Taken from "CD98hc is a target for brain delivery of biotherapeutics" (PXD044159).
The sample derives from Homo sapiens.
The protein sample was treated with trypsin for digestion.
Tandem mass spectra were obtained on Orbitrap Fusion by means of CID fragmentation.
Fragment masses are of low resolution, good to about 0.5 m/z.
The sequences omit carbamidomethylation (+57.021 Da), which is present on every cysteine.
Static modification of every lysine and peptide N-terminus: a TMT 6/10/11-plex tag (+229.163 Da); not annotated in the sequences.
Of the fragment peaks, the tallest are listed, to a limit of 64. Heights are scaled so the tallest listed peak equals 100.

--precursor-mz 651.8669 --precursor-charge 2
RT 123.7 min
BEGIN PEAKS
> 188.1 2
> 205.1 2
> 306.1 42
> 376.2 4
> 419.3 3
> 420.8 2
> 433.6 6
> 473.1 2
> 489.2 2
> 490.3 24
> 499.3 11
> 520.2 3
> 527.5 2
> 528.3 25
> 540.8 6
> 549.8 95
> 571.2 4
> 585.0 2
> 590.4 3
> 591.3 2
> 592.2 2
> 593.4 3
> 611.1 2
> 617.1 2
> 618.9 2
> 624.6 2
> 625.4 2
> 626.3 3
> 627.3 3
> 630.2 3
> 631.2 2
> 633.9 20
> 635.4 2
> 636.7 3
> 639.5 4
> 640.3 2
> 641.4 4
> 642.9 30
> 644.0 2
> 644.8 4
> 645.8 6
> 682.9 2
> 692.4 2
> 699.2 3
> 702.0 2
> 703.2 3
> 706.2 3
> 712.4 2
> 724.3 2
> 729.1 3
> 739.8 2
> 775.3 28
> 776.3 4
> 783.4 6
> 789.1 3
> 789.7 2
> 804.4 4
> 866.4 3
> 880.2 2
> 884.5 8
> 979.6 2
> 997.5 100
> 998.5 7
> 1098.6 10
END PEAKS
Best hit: AAGVPSATITW
Confidence in the match: 99%
Mods: only the fixed ones
Formula: C57[13C]4H96N13[15N]O17
Mass error: +0.8 ppm
Share of listed intensity explained: 50%
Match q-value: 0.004
Source protein: Basement membrane-specific heparan sulfate proteoglycan core protein (HSPG2, P98160)
Protein's organism: Homo sapiens
Measured neutral mass: 1301.719 Da
Specificity: one end was not made by the enzyme
Residues whose order the peaks leave open: A1-V4
Assignments:
* 205.1 = y1
* 306.1 = y2
* 419.3 = y3
* 520.2 = y4
* 528.3 = b4
* 625.4 = b5
* 642.9 = prec-H2O²⁺
* 712.4 = b6
* 775.3 = y7
* 776.3 = y7 isotope
* 783.4 = b7
* 866.4 = b8-H2O
* 884.5 = b8
* 979.6 = b9-H2O
* 997.5 = b9
* 998.5 = b9 isotope
* 1098.6 = b10